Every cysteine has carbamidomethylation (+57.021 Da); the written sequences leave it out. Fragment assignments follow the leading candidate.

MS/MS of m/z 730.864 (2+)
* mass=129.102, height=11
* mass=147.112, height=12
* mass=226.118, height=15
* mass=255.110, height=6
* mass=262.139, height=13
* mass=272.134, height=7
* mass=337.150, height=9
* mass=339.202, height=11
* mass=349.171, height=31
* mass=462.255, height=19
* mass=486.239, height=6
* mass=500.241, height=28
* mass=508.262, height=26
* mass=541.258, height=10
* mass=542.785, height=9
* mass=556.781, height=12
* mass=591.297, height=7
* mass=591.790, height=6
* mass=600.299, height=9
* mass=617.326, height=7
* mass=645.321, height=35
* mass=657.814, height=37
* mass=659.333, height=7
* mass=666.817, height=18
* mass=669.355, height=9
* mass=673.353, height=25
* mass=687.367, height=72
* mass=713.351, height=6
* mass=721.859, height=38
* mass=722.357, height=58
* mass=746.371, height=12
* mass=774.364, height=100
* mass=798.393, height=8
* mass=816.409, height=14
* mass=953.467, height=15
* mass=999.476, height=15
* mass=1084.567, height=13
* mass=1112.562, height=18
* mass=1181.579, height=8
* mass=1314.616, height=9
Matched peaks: 147.112 [y1 +K], 262.139 [y2 +D], 349.171 [y3 +S], 462.255 [y4 +L], 687.367 [y6 +PQ], 816.409 [y7 +E], 953.467 [y8 +H], 673.353 [y11++ +RVH], 272.134 [b2 +DR], 508.262 [b4 +VH], 645.321 [b5 +H], 774.364 [b6 +E], 999.476 [b8 +PQ], 500.241 [b8++], 1112.562 [b9 +L], 556.781 [b9++], 600.299 [b10++ +S], 1314.616 [b11 +D], 657.814 [b11++], 129.102 [y1-H2O], 669.355 [y6-H2O], 798.393 [y7-H2O], 255.110 [b2-NH3], 1181.579 [b10-H2O], 591.297 [b10-H2O++], 591.790 [b10-NH3++], 617.326 [a5], 746.371 [a6], 1084.567 [a9], 721.859 [p-H2O++], 722.357 [p-NH3++], 226.118 [int PQ], 339.202 [int PQL], 541.258 [int PQLSD]
Possible identities:
- DRVHHEPQLSDK [confident]
Mods: none; Elemental formula: C61H97N21O21; Calculated monoisotopic mass: 1459.7168 Da; Matched intensity: 93%; Cleavages seen: 9 of 11; From protein: Calumenin (CALU, O43852); Protein positions: 26-37; Organism: Homo sapiens; Measured neutral mass: 1459.713 Da; Residues the ladder does not order: V3-H4, P7-Q8

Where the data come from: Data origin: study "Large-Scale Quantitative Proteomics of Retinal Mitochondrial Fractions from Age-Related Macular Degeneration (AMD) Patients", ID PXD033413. The origin of the sample is Homo sapiens. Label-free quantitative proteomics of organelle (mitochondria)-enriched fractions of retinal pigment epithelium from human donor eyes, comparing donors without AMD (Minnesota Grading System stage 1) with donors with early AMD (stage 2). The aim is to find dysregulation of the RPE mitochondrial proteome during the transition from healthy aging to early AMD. Peptides were produced with trypsin as the protease. The instrument used was Orbitrap Fusion Lumos.